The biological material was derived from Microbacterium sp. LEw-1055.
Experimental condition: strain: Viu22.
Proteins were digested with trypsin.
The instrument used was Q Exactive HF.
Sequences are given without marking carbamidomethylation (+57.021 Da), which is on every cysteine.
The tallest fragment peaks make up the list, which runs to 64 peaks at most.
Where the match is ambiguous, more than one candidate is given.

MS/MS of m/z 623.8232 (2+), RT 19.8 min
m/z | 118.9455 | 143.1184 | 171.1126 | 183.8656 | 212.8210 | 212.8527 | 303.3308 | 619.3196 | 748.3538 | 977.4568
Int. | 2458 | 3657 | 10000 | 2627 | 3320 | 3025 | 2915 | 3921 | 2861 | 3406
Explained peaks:
- 143.1184: a2
- 171.1126: b2
- 619.3196: y7
- 748.3538: y8
- 977.4568: y10
Possible peptides:
1) VAVTQESTGGAAR | highly likely
Modified residues: none | Monoisotopic mass: 1245.6313 Da | Intensity explained: 62% | Backbone bonds with an ion: 4 of 12 | Residues the ladder does not order: V1-A2, T4-Q5, S7-R13